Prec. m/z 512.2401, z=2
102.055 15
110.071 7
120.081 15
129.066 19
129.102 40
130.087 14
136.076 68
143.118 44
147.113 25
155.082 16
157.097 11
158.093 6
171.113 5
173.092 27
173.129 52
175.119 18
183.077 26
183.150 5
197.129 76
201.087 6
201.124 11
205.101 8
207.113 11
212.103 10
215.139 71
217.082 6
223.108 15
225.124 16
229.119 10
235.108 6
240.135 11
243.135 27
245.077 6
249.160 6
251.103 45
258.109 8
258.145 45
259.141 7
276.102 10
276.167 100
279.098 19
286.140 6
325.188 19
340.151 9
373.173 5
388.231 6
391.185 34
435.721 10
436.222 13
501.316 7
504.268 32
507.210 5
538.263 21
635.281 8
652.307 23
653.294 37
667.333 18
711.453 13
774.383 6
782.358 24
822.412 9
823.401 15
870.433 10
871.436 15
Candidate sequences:
1. EAGIN[Deamidated]FDTR | 95%
Modifications: deamidation on N5 | Calculated monoisotopic mass: 1022.4669 Da | Precursor error: -1.2 ppm | Taxon: Fusobacterium nucleatum | Order not shown by the fragments: E1-A2, F6-D7
Identified fragments:
- 175.119: y1 +R
- 276.167: y2 +T
- 538.263: y4 +FD
- 653.294: y5 +N[Deamidated]
- 823.401: y7 +GI
- 201.087: b2 +EA
- 258.109: b3 +G
- 158.093: y1-NH3
- 259.141: y2-NH3
- 635.281: y5-H2O
- 183.077: b2-H2O
- 102.055: a1
- 173.092: a2
- 286.140: int(GIN[Deamidated])
- 120.081: F immonium

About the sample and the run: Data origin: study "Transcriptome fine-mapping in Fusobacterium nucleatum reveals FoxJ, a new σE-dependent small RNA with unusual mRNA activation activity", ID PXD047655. The sample material stems from Fusobacterium nucleatum subsp. nucleatum ATCC 23726. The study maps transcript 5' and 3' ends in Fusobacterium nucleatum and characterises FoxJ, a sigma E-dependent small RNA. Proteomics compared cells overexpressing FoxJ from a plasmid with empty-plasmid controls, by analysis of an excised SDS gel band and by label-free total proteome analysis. Sample details: strain: ATCC 23726; material: cells; genome: NZ_CP028109.1. The protease used was trypsin. The measurements used Orbitrap Fusion as the mass spectrometer and HCD for fragmentation.